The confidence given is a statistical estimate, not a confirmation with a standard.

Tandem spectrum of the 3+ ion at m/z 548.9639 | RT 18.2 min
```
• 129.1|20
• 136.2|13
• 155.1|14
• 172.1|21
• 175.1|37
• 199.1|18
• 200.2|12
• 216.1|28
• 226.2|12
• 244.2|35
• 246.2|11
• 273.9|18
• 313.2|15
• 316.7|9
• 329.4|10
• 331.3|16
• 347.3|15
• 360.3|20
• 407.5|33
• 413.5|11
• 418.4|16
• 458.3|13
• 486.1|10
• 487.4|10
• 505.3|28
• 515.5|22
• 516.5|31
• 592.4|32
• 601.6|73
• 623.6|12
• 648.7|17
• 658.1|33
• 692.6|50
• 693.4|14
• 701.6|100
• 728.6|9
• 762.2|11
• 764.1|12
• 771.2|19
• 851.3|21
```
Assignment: NESLTATDGLRGVRR (prob. 0.99)
Error: -0.3 ppm; Intensity explained: 52%; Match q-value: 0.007; Organism: Homo sapiens; Residues whose order the peaks leave open: N1-E2, S3-L4, T5-A6, T7-D8, G9-R11, G12-R14
Assignments:
175.1 y1
216.1 a2
226.2 b2-H2O
244.2 b2
313.2 b3-H2O or y2-H2O
331.3 y2 or b3
407.5 y7++
487.4 y4
515.5 y9++
601.6 y11++
658.1 y12++ or b13++
692.6 y13-H2O++
701.6 y13++

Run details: Material from Homo sapiens was analysed. NP-40 lysis, pre-clearing, GFP-Trap nanobody pull-down, on-bead trypsin/LysC digestion, C18 StageTip desalting; nanoLC (50 cm C18, 100 min gradient) on Orbitrap Fusion, Orbitrap MS1 at 120,000, HCD MS2 in ion trap. Sample conditions: strain: MDA-MB-231; material: cell lysate; treatment: plated on fibrillar type I collagen; time: 90 min on collagen; extract: anti-GFP immunoprecipitation (GFP-Trap), on-bead digest. Proteolysis: trypsin. Mass spectrometer: Orbitrap Fusion. Fragmentation method: HCD. Fragment masses are of low resolution, good to about 0.5 m/z.